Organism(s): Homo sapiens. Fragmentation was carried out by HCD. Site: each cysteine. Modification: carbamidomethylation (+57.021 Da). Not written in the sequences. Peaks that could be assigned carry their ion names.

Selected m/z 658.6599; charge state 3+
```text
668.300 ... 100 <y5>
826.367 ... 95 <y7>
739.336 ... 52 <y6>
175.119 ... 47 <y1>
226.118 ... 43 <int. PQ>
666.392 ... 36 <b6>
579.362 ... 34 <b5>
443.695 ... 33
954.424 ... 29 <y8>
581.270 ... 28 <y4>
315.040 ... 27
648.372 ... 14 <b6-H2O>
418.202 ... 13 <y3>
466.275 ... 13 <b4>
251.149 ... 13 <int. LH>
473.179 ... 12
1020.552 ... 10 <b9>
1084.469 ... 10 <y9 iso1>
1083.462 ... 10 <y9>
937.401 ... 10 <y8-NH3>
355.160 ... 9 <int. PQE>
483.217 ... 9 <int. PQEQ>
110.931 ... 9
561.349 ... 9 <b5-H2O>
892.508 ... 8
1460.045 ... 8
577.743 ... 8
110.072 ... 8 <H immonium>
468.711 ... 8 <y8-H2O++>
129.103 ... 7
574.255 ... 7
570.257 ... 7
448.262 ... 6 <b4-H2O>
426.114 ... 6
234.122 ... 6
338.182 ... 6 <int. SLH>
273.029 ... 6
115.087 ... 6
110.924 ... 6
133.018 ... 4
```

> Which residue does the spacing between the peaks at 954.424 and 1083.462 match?
The gap amounts to 129.038; the matching residue is glutamate (E) at residue mass 129.043.

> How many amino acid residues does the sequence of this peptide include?
Its length is 17 residues.

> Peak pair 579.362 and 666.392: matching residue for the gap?
That is a gap of 87.030, so it matches serine (S) (residue mass 87.032).

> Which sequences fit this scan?
KSLHLSPQEQSASYQDR
Confidence in the match: almost certain

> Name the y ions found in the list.
y1, y3, y4, y5, y6, y7, y8 and y9.